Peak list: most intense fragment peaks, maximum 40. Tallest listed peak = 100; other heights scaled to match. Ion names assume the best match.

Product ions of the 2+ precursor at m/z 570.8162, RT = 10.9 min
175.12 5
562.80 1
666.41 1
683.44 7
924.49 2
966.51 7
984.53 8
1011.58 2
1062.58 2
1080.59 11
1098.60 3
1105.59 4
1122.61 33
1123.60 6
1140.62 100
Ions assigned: [(175.12, "y1 +R"), (683.44, "y5"), (1011.58, "y8 +VND"), (966.51, "b8"), (666.41, "y5-NH3"), (1140.62, "parent")]
ID: EVNDRPVRR (highly likely)
Modifications: none
Molecular formula: C46H81N19O15
Monoisotopic mass: 1139.6160 Da
Error: +1.7 ppm
Explained intensity: 63%
Backbone bonds with an ion: 3 of 8
Protein match: Protein PRRC2C (PRRC2C, Q9Y520)
Protein positions: 1004-1012
Organism: Homo sapiens

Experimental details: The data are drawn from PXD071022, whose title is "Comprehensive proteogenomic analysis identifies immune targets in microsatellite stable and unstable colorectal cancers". The analysed material came from Homo sapiens. Recorded for this sample: material: primary tumor tissue (colon); clinical group: colorectal adenocarcinoma; extract: HLA class I peptides (W6/32 immunoprecipitation). The peptides were analyzed without enzymatic digestion. MS instrument: Orbitrap Ascend.